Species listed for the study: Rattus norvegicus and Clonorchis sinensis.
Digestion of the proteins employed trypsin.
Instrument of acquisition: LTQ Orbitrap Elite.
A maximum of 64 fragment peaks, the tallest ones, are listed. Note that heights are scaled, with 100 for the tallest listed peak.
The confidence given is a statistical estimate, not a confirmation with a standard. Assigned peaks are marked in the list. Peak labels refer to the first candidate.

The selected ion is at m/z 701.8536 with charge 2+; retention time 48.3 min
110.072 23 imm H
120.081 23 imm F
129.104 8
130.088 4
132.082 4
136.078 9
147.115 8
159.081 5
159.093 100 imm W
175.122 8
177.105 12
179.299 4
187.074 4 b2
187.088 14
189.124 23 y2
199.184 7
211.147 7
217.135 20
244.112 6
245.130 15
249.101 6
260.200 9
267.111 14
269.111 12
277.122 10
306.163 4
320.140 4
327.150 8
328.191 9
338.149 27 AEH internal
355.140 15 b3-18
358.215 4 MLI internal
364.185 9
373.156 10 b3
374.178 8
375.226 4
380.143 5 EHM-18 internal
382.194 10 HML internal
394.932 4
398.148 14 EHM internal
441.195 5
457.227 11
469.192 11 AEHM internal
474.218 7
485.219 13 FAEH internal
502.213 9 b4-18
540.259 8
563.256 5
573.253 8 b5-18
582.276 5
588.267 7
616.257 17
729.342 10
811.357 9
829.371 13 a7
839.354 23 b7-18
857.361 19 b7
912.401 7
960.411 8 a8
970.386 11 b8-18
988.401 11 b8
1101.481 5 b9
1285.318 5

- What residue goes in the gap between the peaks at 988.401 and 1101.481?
  A difference of 113.080 is observed; it matches leucine or isoleucine (L/I), residue mass 113.084.

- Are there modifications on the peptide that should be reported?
  No.

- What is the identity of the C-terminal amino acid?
  The residue is glycine (G).

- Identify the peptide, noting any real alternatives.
  EGWFAEHMLILG
Chance of being right: 0.99